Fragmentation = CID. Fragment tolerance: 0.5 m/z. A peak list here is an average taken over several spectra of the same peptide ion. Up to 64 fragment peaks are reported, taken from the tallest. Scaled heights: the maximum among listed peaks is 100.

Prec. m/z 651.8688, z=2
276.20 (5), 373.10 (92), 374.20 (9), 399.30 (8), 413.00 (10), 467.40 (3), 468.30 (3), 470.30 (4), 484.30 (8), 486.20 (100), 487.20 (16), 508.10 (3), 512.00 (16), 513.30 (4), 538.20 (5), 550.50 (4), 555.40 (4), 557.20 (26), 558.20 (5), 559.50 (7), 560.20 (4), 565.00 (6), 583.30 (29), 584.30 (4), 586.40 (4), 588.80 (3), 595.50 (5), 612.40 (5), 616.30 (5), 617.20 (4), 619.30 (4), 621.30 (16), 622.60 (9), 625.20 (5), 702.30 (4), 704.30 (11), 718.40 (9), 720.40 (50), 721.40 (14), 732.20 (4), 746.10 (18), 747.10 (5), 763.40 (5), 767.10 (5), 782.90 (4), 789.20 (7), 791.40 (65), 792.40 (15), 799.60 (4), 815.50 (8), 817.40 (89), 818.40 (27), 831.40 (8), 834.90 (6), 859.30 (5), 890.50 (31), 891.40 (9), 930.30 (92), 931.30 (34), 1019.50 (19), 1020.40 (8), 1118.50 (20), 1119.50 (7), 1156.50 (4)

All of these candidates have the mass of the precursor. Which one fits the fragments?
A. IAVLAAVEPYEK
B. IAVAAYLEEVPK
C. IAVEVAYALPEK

C

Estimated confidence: 99%
Fragment matches:
- y2, 276.20
- y3, 373.10
- y4, 486.20
- y5, 557.20
- y6, 720.40
- y7, 791.40
- y8, 890.50
- y9, 1019.50
- y10, 1118.50
- b4, 413.00
- b5, 512.00
- b6, 583.30
- b7, 746.10
- b8, 817.40
- b9, 930.30
- b11, 1156.50
- y4-18, 468.30
- y6-18, 702.30
- a5, 484.30
- a7, 718.40
- y3+i, 374.20
- y4+i, 487.20
- y5+i, 558.20
- b6+i, 584.30
- y6+i, 721.40
- b7+i, 747.10
- y7+i, 792.40
- b8+i, 818.40
- y8+i, 891.40
- b9+i, 931.30
- y9+i, 1020.40
- y10+i, 1119.50